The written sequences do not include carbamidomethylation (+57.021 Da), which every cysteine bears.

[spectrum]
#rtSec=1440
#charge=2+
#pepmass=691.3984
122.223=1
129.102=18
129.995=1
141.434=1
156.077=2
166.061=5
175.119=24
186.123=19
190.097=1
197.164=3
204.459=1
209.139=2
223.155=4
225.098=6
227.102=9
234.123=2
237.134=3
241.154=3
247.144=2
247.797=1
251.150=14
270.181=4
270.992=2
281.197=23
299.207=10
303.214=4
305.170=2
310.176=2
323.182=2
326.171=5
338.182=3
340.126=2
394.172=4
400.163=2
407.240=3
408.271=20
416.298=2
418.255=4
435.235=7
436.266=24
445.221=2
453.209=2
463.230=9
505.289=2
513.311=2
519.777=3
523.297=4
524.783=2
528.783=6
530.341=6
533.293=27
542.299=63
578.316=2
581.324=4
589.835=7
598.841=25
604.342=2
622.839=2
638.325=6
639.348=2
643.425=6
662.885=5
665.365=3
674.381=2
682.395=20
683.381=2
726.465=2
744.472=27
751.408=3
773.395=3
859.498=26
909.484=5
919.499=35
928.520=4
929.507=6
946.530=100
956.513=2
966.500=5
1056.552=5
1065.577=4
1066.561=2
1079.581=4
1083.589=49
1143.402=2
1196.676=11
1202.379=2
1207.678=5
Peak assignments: y_1 (175.119); y_2 (303.214); y_3 (416.298); y_4 (530.341); y_5 (643.425); y_6 (744.472); y_7 (859.498); y_8 (946.530); y_9 (1083.589); y_9 2+ (542.299); y_10 (1196.676); y_10 2+ (598.841); y_11 2+ (662.885); b_2 (186.123); b_3 (299.207); b_4 (436.266); b_5 (523.297); b_6 (638.325); b_9 (966.500); b_10 (1079.581); b_11 (1207.678); b_11 2+ (604.342); y_4-NH3 (513.311); y_6-H2O (726.465); y_8-H2O (928.520); y_8-NH3 (929.507); y_9-H2O (1065.577); y_9-NH3 (1066.561); y_9-H2O 2+ (533.293); y_10-H2O 2+ (589.835); b_3-H2O (281.197); b_4-H2O (418.255); b_5-H2O (505.289); a_4 (408.271); parent-H2O 2+ (682.395); LH-CO internal (223.155); HS internal (225.098); LH internal (251.150); LHS internal (338.182); HSD internal (340.126); LHSD internal (453.209)
Possible peptides:
#1 GKLHSDTINLKR, probability 99%
Elemental formula: C59H104N20O18 | Error: -1.1 ppm | Intensity explained: 76% | Backbone bonds with an ion: 11 of 11 | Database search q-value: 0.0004 | Observed mass: 1380.782 Da | Residues the ladder does not order: none
Further peaks fit a co-eluting peptide: PEVHPAFANSGKK [z=2] - b_2 (227.102); b_3 (326.171); b_4 (463.230); y_7 (751.408); y_9 (919.499); y_10 (1056.552)

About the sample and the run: Digested with trypsin. Acquired on Orbitrap Fusion.